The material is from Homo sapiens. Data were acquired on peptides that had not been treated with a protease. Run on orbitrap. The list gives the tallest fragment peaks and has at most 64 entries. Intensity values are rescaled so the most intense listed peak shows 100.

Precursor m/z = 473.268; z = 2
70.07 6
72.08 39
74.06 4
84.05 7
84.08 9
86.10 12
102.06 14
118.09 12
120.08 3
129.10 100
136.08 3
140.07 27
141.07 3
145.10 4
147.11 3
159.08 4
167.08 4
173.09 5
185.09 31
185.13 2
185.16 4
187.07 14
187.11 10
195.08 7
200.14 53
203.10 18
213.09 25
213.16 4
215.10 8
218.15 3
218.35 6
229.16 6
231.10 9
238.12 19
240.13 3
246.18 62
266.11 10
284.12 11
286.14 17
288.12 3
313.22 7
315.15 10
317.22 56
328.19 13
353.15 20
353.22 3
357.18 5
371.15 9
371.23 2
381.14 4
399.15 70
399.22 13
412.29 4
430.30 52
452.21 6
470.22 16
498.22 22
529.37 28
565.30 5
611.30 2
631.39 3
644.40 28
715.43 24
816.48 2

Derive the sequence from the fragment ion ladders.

The precursor ion at m/z 473.268 carries charge 2+, so its neutral mass is 944.521 Da.

In the y series, reading runs from the C-terminus and begins at water plus a proton (19.018):
y1 118.09: +99.07 = V
y2 246.18: +128.09 = K
y3 317.22: +71.04 = A
y4 430.30: +113.08 = L/I
y5 529.37: +99.07 = V
y6 644.40: +115.03 = D
y7 715.43: +71.03 = A
y8 816.48: +101.05 = T
Gap between the last y ion and the whole peptide (MH+): 129.05 = E

The peptide that matches is ETADVIAKV, with a calculated mass of 944.518 Da. The steps do not tell L from I, so the letters chosen there are not shown by the ladders.

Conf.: high
Annotated peaks: 399.15 -> b4-18, 246.18 -> y2, 317.22 -> y3, 200.14 -> int(AK), 430.30 -> y4, 72.08 -> imm. V, 644.40 -> y6, 529.37 -> y5, 213.09 -> b2-18, 715.43 -> y7, 498.22 -> b5-18, 203.10 -> a2, 286.14 -> int(ADV), 187.07 -> int(AD), 102.06 -> a1, 399.22 -> int(ADVI), 328.19 -> int(DVI), 118.09 -> y1, 86.10 -> imm. L/I, 284.12 -> b3-18, 187.11 -> int(DV-28), 84.08 -> imm. K-17, 231.10 -> b2, 215.10 -> int(DV), 313.22 -> int(IAK), 84.05 -> imm. E-18, 229.16 -> y2-17, 173.09 -> int(TA), 412.29 -> y4-18, 159.08 -> int(AD-28), 74.06 -> imm. T, 213.16 -> int(VI), 185.16 -> int(VI-28), 145.10 -> int(TA-28), 288.12 -> int(TAD), 185.13 -> int(IA), 816.48 -> y8, 611.30 -> b6-18